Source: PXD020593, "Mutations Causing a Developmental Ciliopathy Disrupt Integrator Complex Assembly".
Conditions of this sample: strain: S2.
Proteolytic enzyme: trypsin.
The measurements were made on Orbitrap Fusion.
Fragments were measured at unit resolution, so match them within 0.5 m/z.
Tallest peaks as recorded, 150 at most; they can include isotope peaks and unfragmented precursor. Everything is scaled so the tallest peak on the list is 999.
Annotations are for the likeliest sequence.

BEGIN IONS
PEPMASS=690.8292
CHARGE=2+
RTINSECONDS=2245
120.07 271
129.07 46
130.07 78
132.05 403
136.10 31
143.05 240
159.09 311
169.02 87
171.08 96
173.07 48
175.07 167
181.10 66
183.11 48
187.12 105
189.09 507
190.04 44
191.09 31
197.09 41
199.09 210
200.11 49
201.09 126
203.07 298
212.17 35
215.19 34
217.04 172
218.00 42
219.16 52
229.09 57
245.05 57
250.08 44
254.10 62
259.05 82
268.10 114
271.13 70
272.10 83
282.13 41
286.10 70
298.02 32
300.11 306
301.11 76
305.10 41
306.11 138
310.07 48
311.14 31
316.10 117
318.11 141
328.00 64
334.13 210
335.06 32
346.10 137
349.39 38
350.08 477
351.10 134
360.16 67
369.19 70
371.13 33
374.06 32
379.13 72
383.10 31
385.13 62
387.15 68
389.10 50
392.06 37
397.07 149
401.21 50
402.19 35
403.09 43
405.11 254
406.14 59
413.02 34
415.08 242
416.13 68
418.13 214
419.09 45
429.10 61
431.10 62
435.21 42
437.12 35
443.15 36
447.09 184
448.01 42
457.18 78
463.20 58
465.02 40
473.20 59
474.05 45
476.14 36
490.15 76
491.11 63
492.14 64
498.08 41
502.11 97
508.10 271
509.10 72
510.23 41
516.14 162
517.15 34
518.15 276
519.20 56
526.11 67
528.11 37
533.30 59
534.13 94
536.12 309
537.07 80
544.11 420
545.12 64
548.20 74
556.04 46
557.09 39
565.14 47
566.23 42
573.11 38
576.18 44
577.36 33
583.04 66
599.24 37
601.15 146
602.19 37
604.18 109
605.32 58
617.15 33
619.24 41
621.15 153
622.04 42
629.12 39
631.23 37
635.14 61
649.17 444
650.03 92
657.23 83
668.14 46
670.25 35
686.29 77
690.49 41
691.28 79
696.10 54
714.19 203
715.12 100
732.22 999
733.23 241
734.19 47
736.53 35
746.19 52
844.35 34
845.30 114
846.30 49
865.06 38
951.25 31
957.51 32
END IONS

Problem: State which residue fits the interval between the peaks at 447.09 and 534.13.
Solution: Peak-to-peak difference 87.04; matches serine (S), residue mass 87.03.

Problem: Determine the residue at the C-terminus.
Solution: Leucine or isoleucine, L/I.

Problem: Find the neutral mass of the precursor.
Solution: Computed: 1379.644 Da. Method: (m/z − 1.00728) × 2.

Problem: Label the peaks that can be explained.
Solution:
120.07  imm F
132.05  y1
159.09  imm W
171.08  y2-H2O
175.07  a2
189.09  y2
203.07  b2
300.11  y3-H2O
318.11  y3
350.08  b3
351.10  b3 iso1
429.10  y4-H2O
447.09  y4
448.01  y4 iso1
508.10  a4
516.14  y5-H2O
518.15  b4-H2O
519.20  b4-H2O iso1
534.13  y5
536.12  b4
537.07  b4 iso1
621.15  a5
631.23  b5-H2O
649.17  b5
650.03  b5 iso1
732.22  y7
733.23  y7 iso1
746.19  b6
845.30  y8
846.30  y8 iso1

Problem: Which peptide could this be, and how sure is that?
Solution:
1. MAFWLPTSEEGL	99%